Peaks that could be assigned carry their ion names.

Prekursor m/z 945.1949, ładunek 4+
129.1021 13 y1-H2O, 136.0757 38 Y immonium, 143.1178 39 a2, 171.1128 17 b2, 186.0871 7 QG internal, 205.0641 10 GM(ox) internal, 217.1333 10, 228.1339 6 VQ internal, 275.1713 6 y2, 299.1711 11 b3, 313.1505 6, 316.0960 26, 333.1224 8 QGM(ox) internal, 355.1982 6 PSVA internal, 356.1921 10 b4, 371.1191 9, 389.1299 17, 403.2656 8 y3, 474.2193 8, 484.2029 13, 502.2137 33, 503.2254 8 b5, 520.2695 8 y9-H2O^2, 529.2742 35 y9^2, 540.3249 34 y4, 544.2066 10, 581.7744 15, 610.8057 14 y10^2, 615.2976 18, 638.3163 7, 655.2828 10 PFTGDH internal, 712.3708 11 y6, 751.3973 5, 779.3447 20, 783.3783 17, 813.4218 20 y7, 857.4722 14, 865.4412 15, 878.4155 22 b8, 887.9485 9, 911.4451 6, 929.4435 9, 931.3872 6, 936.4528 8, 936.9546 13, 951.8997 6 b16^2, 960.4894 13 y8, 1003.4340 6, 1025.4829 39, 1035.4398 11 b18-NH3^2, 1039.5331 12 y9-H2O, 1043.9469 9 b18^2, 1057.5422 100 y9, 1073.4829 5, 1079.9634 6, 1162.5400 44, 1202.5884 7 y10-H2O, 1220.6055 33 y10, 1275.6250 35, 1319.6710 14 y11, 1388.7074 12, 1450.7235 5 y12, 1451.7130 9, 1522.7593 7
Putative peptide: AVQGM(ox)LDFDYVC(cam)SRDEPSVAAMVYPFTGDHKQK
Posterior probability: 99%
Close rivals: -
Modified residues: oxidation on M5 and carbamidomethylation on C12
Molecular formula: C165H249N43O53S3
Calculated mass: 3776.7273 Da
Mass error: +6.1 ppm
Share of listed intensity explained: 55%
Organism: Homo sapiens

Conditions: Species sampled: Homo sapiens. Sample conditions: clinical group: histologically normal; time: fetal; material: testis; extract: basic reversed-phase peptide fractionation; method: basic reversed-phase fractionation, LTQ Orbitrap Elite; fraction: 19. The protein sample was treated with trypsin for digestion. Fragmented by HCD.